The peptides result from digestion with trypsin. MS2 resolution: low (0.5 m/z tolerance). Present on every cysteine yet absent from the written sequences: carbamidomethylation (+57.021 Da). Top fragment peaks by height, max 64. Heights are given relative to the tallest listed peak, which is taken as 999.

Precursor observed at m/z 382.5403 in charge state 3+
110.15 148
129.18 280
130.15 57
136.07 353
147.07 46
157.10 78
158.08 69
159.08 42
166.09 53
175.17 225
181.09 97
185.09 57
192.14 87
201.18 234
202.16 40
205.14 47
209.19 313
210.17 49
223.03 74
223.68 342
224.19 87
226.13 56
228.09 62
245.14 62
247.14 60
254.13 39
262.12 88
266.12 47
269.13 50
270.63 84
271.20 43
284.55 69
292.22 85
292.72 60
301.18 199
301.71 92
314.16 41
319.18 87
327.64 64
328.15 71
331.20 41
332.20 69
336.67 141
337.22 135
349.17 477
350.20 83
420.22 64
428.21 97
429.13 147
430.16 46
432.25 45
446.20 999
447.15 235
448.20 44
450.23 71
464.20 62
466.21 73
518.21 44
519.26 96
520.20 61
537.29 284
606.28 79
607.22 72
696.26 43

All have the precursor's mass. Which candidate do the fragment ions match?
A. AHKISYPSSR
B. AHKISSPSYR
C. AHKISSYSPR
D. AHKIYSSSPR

Result: A, AHKISYPSSR. Matched b and y ion counts: 12 for A, 10 for B, 10 for C and 10 for D.

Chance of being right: 0.99
Peak identities: 446.20 = y4; 349.17 = y3; 136.07 = immonium Y; 223.68 = y4^2; 209.19 = b2; 537.29 = b5; 447.15 = y4 M+1; 175.17 = y1; 110.15 = immonium H; 429.13 = y4-17; 337.22 = b3; 428.21 = y4-18; 181.09 = a2; 519.26 = b5-18; 262.12 = y2; 319.18 = b3-18; 350.20 = y3 M+1; 157.10 = y1-18; 450.23 = b4; 245.14 = y2-17; 269.13 = b5^2; 430.16 = y4-17 M+1; 432.25 = b4-18; 696.26 = y6; 331.20 = y3-18